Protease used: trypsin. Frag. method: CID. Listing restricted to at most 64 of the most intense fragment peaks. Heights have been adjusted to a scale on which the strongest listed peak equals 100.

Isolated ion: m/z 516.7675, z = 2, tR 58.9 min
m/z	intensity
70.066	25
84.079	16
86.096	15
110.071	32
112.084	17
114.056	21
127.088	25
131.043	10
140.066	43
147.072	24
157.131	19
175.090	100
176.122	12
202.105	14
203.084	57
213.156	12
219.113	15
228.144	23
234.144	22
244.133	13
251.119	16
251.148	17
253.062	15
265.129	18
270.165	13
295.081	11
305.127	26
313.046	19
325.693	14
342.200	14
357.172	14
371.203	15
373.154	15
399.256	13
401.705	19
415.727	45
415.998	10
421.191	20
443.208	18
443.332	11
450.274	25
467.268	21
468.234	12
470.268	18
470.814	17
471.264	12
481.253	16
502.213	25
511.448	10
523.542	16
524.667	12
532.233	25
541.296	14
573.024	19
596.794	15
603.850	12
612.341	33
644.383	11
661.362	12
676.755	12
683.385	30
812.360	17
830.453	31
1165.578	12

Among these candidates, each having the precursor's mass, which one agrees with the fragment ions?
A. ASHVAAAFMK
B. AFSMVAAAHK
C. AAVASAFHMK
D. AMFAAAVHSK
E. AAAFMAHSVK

D

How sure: secure, 99%
Interpreted peaks: y2 (234.144), y3 (371.203), y4 (470.268), y6 (612.341), y7 (683.385), y7^2+ (342.200), y8 (830.453), y8^2+ (415.727), y9^2+ (481.253), b2 (203.084), b4 (421.191), a2 (175.090), H immonium (110.071)